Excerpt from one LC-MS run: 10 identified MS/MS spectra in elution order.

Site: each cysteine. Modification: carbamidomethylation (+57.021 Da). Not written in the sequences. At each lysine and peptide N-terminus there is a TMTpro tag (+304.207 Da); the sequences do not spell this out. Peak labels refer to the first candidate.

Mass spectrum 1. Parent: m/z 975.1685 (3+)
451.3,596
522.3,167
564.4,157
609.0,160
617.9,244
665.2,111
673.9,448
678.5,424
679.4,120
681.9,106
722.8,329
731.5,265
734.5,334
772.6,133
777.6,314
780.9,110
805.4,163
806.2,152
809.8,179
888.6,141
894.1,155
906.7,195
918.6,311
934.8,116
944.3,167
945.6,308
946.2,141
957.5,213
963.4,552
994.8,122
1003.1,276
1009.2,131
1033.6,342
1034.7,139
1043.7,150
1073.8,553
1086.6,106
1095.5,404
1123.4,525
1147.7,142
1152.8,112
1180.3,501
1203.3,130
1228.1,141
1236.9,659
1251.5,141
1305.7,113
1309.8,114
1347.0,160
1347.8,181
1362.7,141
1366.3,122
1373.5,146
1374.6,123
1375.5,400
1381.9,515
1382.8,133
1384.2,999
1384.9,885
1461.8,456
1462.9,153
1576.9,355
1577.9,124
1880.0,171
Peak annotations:
451.3  y_1 +K
678.5  y_3 +NI
777.6  y_4 +V
906.7  y_5 +E
1043.7  y_6 +H
522.3  y_6++
673.9  y_9++ +TSD
780.9  y_11++ +VD
809.8  y_12++ +G
945.6  y_15++ +NSA
1003.1  y_16++ +D
1095.5  y_18++ +AI
1152.8  y_19++ +D
1203.3  y_20++ +T
734.5  b_4
805.4  b_5 +A
918.6  b_6 +I
1033.6  b_7 +D
1147.7  b_8 +N
617.9  b_9++ +S
1305.7  b_10 +A
1362.7  b_11 +G
681.9  b_11++
1576.9  b_13 +VD
1880.0  b_16 +TSD
1009.2  b_17++ +H
1073.8  b_18++ +E
1123.4  b_19++ +V
1180.3  b_20++ +N
1236.9  b_21++ +I
731.5  b_12++ or y_10++
888.6  y_14++ or y_5-H2O
1461.8  y_10 or b_12
679.4  y_3 isotope
1034.7  b_7 isotope
1577.9  b_13 isotope
Leading candidate: VNTDAIDNSAGVDTSDHEVNIK as its M+1 isotope (99%)
Molecular formula: C110[13C]14H202N30[15N]4O46
Order not fixed by the main ion series: V1-N2, V12-D13, T14-D16

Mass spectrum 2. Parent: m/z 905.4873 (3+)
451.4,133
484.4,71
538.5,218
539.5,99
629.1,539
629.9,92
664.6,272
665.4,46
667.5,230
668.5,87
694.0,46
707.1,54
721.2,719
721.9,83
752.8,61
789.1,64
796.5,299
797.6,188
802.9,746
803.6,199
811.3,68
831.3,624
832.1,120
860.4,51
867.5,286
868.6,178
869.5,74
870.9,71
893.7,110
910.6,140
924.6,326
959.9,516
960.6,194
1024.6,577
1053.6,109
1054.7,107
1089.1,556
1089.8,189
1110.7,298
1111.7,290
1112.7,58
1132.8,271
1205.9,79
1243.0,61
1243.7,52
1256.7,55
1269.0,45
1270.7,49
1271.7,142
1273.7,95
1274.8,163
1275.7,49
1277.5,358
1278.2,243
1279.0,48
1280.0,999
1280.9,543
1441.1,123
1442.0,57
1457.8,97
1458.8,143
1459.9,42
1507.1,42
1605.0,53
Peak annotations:
451.4  y_1 +K
538.5  y_2 +S
667.5  y_3 +E
796.5  y_4 +E
867.5  y_5 +A
1053.6  y_6 +W
1110.7  y_7 +G
1273.7  y_8 +Y
694.0  y_9++ +L
1457.8  y_10 +A
484.4  b_3++ +TKE
1256.7  b_6 +SSD
629.1  b_6++
664.6  b_7++ +A
721.2  b_8++ +L
802.9  b_9++ +Y
831.3  b_10++ +G
959.9  b_12++ +WA
539.5  y_2 isotope
668.5  y_3 isotope
797.6  y_4 isotope
868.6  y_5 isotope
Leading candidate: TKESSDALYGWAEESK as its M+1 isotope (99%)
Molecular formula: C102[13C]21H192N22[15N]6O39
Organism: Streptomyces venezuelae
Order not fixed by the main ion series: T1-E3, S4-D6

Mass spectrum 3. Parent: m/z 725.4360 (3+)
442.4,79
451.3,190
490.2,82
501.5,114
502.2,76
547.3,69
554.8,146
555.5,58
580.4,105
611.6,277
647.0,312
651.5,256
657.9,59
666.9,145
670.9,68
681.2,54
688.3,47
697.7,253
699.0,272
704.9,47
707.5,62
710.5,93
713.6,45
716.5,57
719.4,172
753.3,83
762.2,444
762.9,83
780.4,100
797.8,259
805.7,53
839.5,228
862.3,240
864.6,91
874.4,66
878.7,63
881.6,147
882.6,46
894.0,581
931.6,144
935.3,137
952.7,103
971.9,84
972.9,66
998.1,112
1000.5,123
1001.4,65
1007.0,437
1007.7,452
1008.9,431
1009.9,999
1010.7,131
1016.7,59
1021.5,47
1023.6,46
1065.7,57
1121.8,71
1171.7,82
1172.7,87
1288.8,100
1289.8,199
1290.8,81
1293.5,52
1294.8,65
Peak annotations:
451.3  y_1 +K
580.4  y_2 +E
651.5  y_3 +A
780.4  y_4 +E
881.6  y_5 +T
952.7  y_6 +A
1065.7  y_7 +L
878.7  y_10++ +KEE
611.6  b_5++
647.0  b_6++ +A
697.7  b_7++ +T
762.2  b_8++ +E
797.8  b_9++ +A
862.3  b_10++ +E
719.4  prec-H2O+++
882.6  y_5 isotope
Leading candidate: LKEELATEAEK as its M+1 isotope (99%)
Molecular formula: C78[13C]21H168N16[15N]6O30
Organism: Streptomyces venezuelae
Order not fixed by the main ion series: K2-E4

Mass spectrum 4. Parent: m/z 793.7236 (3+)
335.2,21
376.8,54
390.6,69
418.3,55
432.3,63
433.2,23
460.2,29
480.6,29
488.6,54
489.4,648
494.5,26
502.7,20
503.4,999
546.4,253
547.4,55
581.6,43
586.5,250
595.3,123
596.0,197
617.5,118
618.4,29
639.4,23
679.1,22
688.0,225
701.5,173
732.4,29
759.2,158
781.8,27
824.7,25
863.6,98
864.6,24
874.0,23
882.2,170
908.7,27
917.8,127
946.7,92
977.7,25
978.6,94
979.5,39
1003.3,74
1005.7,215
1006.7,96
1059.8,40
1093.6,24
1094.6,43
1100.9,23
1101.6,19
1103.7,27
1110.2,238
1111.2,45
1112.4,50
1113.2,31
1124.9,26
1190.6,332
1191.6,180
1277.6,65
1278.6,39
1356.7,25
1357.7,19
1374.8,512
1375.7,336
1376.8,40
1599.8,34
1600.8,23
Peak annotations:
488.6  y_4
617.5  y_5 +E
732.4  y_6 +D
863.6  y_7 +M
432.3  y_7++
978.6  y_8 +D
1093.6  y_9 +D
1190.6  y_10 +P
596.0  y_10++
1277.6  y_11 +S
639.4  y_11++
1374.8  y_12 +P
688.0  y_12++
1599.8  y_15 +D[-18.0106]GA
917.8  y_17++ +PH
418.3  b_1 +L
546.4  b_2 +Q
1005.7  b_7
503.4  b_7++
595.3  b_9++ +PS
701.5  b_11++ +PD
759.2  b_12++ +D
824.7  b_13++ +M
882.2  b_14++ +D
946.7  b_15++ +E
1003.3  b_16++ +L
1059.8  b_17++ +L
1356.7  y_12-H2O
679.1  y_12-H2O++
908.7  y_17-H2O++
586.5  b_9-H2O++
977.7  a_7
618.4  y_5 isotope
864.6  y_7 isotope
979.5  y_8 isotope
1006.7  b_7 isotope
1191.6  y_10 isotope
1278.6  y_11 isotope
1357.7  y_12-H2O isotope
1375.7  y_12 isotope
1600.8  y_15 isotope
Leading candidate: LQPHD[-18.0106]GAPSPDDMDELLSR (85%)
Molecular formula: C95[13C]7H160N26[15N]2O35S
Organism: Streptomyces venezuelae
Order not fixed by the main ion series: P3-H4, D5-A7, S18-R19

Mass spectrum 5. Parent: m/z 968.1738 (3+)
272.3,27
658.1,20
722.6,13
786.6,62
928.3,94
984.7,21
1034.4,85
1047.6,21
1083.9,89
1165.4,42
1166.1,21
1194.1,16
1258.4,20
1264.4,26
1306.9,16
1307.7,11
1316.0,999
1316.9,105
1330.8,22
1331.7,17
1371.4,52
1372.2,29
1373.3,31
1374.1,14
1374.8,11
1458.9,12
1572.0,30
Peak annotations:
272.3  y_2 +PR
1047.6  y_9
1330.8  y_12 +PAD
1458.9  y_14 +GA
1572.0  b_12
786.6  b_12++
928.3  b_15++ +PAD
984.7  b_16++ +L
1034.4  b_17++ +V
1083.9  b_18++ +V
1165.4  b_19++ +Y
1258.4  b_21++ +GE
1316.0  b_22++ +D
1331.7  y_12 isotope
Leading candidate: AWLGRPSLEEGAPADLVVYGEDPR as its M+1 isotope (90%)
Molecular formula: C124[13C]7H202N32[15N]2O40
Organism: Streptomyces venezuelae
Order not fixed by the main ion series: A1-E10, G11-A12, P13-D15, G20-E21, P23-R24

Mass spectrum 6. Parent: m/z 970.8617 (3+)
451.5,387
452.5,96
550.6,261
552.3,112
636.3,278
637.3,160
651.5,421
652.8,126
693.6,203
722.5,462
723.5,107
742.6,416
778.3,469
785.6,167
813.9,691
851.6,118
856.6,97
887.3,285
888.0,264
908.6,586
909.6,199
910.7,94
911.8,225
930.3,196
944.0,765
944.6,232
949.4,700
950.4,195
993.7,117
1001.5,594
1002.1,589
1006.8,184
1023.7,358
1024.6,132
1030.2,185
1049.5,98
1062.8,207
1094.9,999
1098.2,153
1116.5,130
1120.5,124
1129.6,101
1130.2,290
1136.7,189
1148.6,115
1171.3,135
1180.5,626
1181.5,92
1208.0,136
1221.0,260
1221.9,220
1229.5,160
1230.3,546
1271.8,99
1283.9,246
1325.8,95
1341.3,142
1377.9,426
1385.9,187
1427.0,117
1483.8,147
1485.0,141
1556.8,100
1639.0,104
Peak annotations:
451.5  y_1 +K
550.6  y_2 +V
651.5  y_3 +T
722.5  y_4 +A
851.6  y_5 +E
908.6  y_6 +G
1023.7  y_7 +D
1136.7  y_8 +L
1283.9  y_9 +M[+15.9949]
785.6  b_4
856.6  b_5 +A
1385.9  b_10
693.6  b_10++
778.3  b_12++ +VA
813.9  b_13++ +A
944.0  b_15++ +M[+15.9949]L
1001.5  b_16++ +D
1030.2  b_17++ +G
1094.9  b_18++ +E
1130.2  b_19++ +A
1180.5  b_20++ +T
1230.3  b_21++ +V
452.5  y_1 isotope
723.5  y_4 isotope
909.6  y_6 isotope
1024.6  y_7 isotope
Leading candidate: RQPVAEN[+0.9840]GDIVAAM[+15.9949]LDGEATVK as its M+1 isotope (90%)
Molecular formula: C112[13C]14H211N29[15N]4O42S
Organism: Streptomyces venezuelae
Order not fixed by the main ion series: R1-V4, E6-I10, V11-A12

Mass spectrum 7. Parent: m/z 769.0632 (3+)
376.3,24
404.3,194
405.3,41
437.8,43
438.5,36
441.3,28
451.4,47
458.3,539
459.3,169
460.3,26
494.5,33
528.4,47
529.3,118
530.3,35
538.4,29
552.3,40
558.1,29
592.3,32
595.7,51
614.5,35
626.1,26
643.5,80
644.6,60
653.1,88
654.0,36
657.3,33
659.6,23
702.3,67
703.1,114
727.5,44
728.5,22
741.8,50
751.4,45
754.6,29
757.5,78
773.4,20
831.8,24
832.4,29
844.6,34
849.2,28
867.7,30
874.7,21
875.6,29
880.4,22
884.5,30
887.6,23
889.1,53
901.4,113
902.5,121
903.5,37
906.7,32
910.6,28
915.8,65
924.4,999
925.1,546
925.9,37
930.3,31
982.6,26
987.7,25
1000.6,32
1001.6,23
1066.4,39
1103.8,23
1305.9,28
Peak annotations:
458.3  y_4
529.3  y_5 +A
643.5  y_6 +N
901.4  y_8 +EE
1000.6  y_9 +V
902.5  y_16++
404.3  b_1 +V
614.5  b_3 +PL
727.5  b_4 +L
874.7  b_5 +M[+15.9949]
987.7  b_6 +L
653.1  b_9++ +DSD
924.4  b_14++
441.3  y_4-NH3
376.3  a_1
405.3  b_1 isotope
459.3  y_4 isotope
530.3  y_5 isotope
728.5  b_4 isotope
1001.6  y_9 isotope
Leading candidate: VPLLM[+15.9949]LDSDVEENAPGER as its M+1 isotope (98%)
Molecular formula: C92[13C]7H163N23[15N]2O35S
Organism: Streptomyces venezuelae
Order not fixed by the main ion series: D7-D9, P15-R18

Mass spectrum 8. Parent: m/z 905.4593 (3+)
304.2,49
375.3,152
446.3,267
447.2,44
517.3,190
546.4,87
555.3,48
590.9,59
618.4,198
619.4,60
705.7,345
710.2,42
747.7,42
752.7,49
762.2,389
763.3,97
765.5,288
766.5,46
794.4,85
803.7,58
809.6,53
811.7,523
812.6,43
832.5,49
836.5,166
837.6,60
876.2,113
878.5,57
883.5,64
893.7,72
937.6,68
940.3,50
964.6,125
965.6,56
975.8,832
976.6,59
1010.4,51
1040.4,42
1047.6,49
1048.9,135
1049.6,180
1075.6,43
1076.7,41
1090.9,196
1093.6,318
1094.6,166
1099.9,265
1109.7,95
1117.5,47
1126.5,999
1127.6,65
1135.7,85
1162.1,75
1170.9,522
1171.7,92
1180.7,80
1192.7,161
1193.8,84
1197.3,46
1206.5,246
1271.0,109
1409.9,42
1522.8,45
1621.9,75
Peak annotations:
304.2  y_2 +ER
375.3  y_3 +A
446.3  y_4 +A
517.3  y_5 +A
618.4  y_6 +T
765.5  y_7 +F
836.5  y_8 +A
964.6  y_9 +Q
1093.6  y_10 +E
1192.7  y_11 +V
803.7  y_16++
1109.7  b_8
1180.7  b_9 +A
705.7  b_12++ +DGG
1522.8  b_13 +L
762.2  b_13++
1621.9  b_14 +V
811.7  b_14++
876.2  b_15++ +E
940.3  b_16++ +Q
975.8  b_17++ +A
1048.9  b_18++ +F
1099.9  b_19++ +T
1170.9  b_21++ +AA
1206.5  b_22++ +A
1271.0  b_23++ +E
1075.6  y_10-H2O
794.4  y_16-H2O++
1126.5  b_20-H2O++
1197.3  b_22-H2O++
447.2  y_4 isotope
619.4  y_6 isotope
766.5  y_7 isotope
837.6  y_8 isotope
965.6  y_9 isotope
1094.6  y_10 isotope
1193.8  y_11 isotope
Leading candidate: LDM[+15.9949]AGTTVADGGLVEQAFTAAAER (99%)
Molecular formula: C109[13C]7H189N29[15N]2O41S
Organism: Streptomyces venezuelae
Order not fixed by the main ion series: L1-V8, D10-G12

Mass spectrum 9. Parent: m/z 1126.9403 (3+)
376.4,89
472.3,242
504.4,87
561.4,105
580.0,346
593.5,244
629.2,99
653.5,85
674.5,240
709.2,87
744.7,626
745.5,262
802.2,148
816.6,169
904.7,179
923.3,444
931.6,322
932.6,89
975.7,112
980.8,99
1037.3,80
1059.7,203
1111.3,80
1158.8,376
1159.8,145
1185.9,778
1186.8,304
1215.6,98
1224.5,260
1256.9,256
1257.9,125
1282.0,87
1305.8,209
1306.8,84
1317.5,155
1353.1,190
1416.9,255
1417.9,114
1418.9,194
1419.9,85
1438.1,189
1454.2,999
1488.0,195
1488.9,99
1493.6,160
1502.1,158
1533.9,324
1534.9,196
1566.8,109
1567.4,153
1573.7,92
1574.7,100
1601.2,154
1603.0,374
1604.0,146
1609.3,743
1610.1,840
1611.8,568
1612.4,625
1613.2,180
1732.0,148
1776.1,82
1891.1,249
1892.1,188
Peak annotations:
472.3  y_4
904.7  y_5 +K
975.7  y_6 +A
1185.9  y_8 +PL
593.5  y_8++
1256.9  y_9 +A
629.2  y_9++
1416.9  y_10 +C
709.2  y_10++
1488.0  y_11 +A
744.7  y_11++
1603.0  y_12 +D
802.2  y_12++
1732.0  y_13 +E
923.3  y_14++ +L
980.8  y_15++ +D
1037.3  y_16++ +L
1224.5  y_19++ +QVF
1282.0  y_20++ +D
1317.5  y_21++ +A
1353.1  y_22++ +A
1438.1  y_24++ +GL
1502.1  y_25++ +Q
376.4  b_1 +A
504.4  b_2 +Q
561.4  b_3 +G
674.5  b_4 +L
816.6  b_6 +AA
931.6  b_7 +D
1059.7  b_8 +Q
1158.8  b_9 +V
580.0  b_9++
1305.8  b_10 +F
1418.9  b_11 +L
1533.9  b_12 +D
1776.1  b_14 +LE
1891.1  b_15 +D
1454.2  b_22++
1566.8  b_24++ +PE
1493.6  b_23-H2O++ or y_25-NH3++
932.6  b_7 isotope
1159.8  b_9 isotope
1186.8  y_8 isotope
1257.9  y_9 isotope
1306.8  b_10 isotope
1417.9  y_10 isotope
1419.9  b_11 isotope
1488.9  y_11 isotope
1534.9  b_12 isotope
1604.0  y_12 isotope
1892.1  b_15 isotope
Leading candidate: AQGLAADQVFLDLEDACAPLAKPEAR as its M+1 isotope (99%)
Molecular formula: C136[13C]14H243N35[15N]4O46S
Order not fixed by the main ion series: P19-L20, P23-E24, A25-R26

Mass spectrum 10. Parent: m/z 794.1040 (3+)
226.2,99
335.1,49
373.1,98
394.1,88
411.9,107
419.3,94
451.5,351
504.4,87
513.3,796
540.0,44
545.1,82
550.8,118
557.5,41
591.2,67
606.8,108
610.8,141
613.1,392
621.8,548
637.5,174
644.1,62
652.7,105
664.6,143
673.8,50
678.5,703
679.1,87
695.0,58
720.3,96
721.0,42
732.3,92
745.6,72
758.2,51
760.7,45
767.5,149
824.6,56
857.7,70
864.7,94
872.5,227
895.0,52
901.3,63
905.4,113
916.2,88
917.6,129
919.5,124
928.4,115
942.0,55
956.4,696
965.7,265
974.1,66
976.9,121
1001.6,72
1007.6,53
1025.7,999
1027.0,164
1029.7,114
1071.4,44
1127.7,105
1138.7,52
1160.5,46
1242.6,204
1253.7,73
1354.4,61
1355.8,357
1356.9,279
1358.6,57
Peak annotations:
451.5  y_1 +K
226.2  y_1++
637.5  y_3 +SV
857.7  y_5 +GY
1025.7  y_7 +PA
513.3  y_7++
1138.7  y_8 +I
1253.7  y_9 +N[+0.9840]
419.3  b_1 +N
745.6  b_4 +PQT
917.6  b_6 +GD
1127.7  b_8 +PI
621.8  b_9++ +N[+0.9840]
1355.8  b_10 +I
678.5  b_10++
872.5  b_14++
916.2  b_15++ +S
965.7  b_16++ +V
1007.6  y_7-H2O
613.1  b_9-H2O++
956.4  b_16-H2O++
1356.9  b_10 isotope
Leading candidate: NPQTGDPIN[+0.9840]IPAGYSVK (90%)
Molecular formula: C94[13C]14H172N22[15N]4O33
Organism: Streptomyces venezuelae
Order not fixed by the main ion series: P2-T4, G5-D6, P7-I8, P11-A12, G13-Y14

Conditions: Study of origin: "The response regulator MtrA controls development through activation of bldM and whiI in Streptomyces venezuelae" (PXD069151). Sample source (organism): Streptomyces venezuelae. The study asks how the response regulator MtrA controls development in Streptomyces venezuelae, whose deletion mutant is bald on R2YE but sporulates on MYM agar. Wild-type and mtrA deletion strains were grown on MYM or R2YE (without glucose) agar and compared by TMT-multiplexed proteomics. Experimental condition: strain: NRRL B-65442; material: mycelium from agar colonies; time: 5 days; mixed channels: wild type and mtrA deletion, each on MYM agar and R2YE agar; genome: NZ_CP018074.1. Protease used: trypsin. Fragmentation by CID; spectra measured on Orbitrap Eclipse. MS2 resolution: low (0.5 m/z tolerance).